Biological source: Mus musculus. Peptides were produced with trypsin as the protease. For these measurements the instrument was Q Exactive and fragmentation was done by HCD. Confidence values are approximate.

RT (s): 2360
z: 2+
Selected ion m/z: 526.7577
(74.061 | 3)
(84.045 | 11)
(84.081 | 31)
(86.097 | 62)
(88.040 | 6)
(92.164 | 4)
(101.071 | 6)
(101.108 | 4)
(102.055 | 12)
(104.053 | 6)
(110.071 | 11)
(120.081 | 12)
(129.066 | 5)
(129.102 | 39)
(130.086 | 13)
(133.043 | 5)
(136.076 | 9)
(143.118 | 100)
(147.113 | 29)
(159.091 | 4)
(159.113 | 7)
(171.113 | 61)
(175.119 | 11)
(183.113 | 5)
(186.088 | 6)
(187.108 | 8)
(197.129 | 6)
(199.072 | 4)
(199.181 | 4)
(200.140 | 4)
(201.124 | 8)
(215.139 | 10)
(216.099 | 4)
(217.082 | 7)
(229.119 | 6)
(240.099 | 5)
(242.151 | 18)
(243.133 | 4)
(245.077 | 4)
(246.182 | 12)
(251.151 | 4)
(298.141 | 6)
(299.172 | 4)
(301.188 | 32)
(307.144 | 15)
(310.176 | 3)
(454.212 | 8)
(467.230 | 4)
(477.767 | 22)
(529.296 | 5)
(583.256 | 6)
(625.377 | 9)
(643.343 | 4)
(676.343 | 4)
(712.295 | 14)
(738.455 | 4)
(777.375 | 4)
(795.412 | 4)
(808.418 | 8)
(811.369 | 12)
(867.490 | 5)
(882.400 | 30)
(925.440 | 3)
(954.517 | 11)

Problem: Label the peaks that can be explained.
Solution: 84.045 Imm-E-H2O | 84.081 Imm-K-NH3 | 101.108 Imm-K | 102.055 Imm-E | 120.081 Imm-F | 129.102 y1-H2O+ | 130.086 y1-NH3+ | 133.043 Imm-C(cam) | 143.118 a2+ | 147.113 y1+ | 171.113 b2+ | 201.124 int VE-CO | 229.119 int VE | 242.151 b3+ | 307.144 y2+ | 454.212 y3+ | 583.256 y4+ | 712.295 y5+ | 811.369 y6+ | 882.400 y7+

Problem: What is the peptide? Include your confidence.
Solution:
1. AVAVEEFC(cam)K: confident, 99%

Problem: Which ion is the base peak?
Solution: m/z 143.118 is labelled a2+, which refers to the first 2 residues (AV), charge 1+, minus CO.

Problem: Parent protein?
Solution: Palmitoyl-protein thioesterase ABHD10, mitochondrial (Abhd10, Q6PE15), residues 84 to 92.

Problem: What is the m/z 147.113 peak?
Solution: The peak at m/z 147.113 is y1+: the last residue (K), charge 1+.

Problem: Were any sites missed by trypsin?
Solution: The peptide contains none.